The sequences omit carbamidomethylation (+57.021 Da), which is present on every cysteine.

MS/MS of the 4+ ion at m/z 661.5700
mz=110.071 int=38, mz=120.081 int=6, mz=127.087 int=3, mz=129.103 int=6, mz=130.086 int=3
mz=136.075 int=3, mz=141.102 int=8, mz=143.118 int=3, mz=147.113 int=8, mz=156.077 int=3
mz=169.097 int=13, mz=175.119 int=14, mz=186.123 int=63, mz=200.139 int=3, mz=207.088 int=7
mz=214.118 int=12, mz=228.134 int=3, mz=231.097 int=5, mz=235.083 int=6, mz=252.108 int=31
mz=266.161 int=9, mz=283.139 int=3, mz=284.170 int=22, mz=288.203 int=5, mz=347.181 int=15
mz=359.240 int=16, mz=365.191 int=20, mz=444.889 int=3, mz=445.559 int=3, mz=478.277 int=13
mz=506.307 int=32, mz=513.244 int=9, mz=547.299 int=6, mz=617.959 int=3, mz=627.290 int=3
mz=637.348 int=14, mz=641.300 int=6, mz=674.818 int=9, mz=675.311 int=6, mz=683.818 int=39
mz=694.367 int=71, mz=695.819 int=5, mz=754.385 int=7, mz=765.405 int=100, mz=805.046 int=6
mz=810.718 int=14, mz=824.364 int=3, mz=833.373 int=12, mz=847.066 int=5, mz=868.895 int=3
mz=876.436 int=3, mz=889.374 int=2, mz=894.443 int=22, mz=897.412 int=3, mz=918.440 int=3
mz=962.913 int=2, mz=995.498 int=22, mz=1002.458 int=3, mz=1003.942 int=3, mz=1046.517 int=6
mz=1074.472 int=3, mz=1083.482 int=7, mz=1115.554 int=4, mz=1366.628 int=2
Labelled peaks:
120.081	F immonium
175.119	y1
288.203	y2
359.240	y3
506.307	y4
637.348	y5
694.367	y6
765.405	y7
876.436	y8-H2O
894.443	y8
995.498	y9
Best match: KLSDGFN[Deamidated]GADLRNVCTEAGMFAIR
Match probability: 0.70
Alternative assignments: KLSDGFNGADLRN[Deamidated]VCTEAGMFAIR (0.20)
The doubt is over which residue is modified.
Measured neutral mass: 2642.251 Da

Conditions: Origin (species): Homo sapiens. The method of fragmentation was HCD.